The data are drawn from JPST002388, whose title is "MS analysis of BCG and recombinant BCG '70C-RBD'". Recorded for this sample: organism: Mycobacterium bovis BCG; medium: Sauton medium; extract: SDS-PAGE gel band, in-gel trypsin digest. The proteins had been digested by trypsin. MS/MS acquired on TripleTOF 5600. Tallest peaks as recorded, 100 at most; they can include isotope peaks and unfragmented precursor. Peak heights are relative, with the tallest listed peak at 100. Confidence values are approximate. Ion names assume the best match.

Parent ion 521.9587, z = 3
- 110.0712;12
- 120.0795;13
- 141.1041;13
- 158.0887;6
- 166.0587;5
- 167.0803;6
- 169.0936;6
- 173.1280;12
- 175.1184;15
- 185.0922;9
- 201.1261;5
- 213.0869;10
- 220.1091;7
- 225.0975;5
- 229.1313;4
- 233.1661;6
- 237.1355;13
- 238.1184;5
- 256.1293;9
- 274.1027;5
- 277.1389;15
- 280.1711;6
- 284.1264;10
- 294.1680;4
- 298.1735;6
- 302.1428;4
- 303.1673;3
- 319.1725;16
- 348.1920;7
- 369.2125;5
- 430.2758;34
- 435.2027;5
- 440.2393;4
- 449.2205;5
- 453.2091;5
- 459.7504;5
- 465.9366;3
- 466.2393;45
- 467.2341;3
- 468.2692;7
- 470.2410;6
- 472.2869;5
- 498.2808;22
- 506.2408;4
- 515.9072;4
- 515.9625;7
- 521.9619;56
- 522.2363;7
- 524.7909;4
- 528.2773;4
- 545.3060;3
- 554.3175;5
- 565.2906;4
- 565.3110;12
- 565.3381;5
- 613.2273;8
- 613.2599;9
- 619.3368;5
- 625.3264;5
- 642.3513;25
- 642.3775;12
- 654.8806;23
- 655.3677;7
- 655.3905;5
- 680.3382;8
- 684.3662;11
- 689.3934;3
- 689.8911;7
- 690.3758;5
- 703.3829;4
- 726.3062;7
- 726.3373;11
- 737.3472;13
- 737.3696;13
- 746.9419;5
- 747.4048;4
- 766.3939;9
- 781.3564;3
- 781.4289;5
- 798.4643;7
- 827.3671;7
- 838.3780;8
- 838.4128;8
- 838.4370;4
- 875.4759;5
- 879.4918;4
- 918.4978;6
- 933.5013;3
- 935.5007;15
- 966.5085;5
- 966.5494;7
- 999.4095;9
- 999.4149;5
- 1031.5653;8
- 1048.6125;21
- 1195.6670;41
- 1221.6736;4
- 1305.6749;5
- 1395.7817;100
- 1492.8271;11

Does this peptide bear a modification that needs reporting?
No, none.

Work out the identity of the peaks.
175.12 y1 | 430.28 y4 | 545.31 y5 | 642.35 y6 | 798.46 y7 | 935.50 y8 | 468.27 y8 2+ | 1048.61 y9 | 1195.67 y10 | 654.88 y11 2+ | 1395.78 y12 | 1492.83 y13 | 169.09 b2 | 256.13 b3 | 369.21 b4 | 229.13 y2-NH3 | 528.28 y5-NH3 | 625.33 y6-NH3 | 781.43 y7-NH3 | 918.50 y8-NH3 | 459.75 y8-NH3 2+ | 1031.57 y9-NH3 | 689.39 y12-H2O 2+ | 689.89 y12-NH3 2+ | 238.12 b3-H2O | 498.28 b5-H2O | 141.10 a2 | 515.96 precursor-H2O 3+ | 521.96 precursor 3+ | 167.08 internal PS-H2O | 185.09 internal PS | 213.09 internal PD | 294.17 internal HR | 298.17 internal PSL | 348.19 internal SLF | 554.32 internal FIHR | 110.07 imm. H | 120.08 imm. F

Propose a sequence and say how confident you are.
APSLFIHRPDALAR
Assignment confidence: probable, 90%

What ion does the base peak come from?
It is y12 at m/z 1395.7817: the last 12 residues (SLFIHRPDALAR), charge 1+.

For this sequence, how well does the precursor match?
Theory gives m/z 521.9633; the error is then -8.9 ppm.

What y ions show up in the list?
y1, y4, y5, y6, y7, y8, y9, y10, y11, y12 and y13.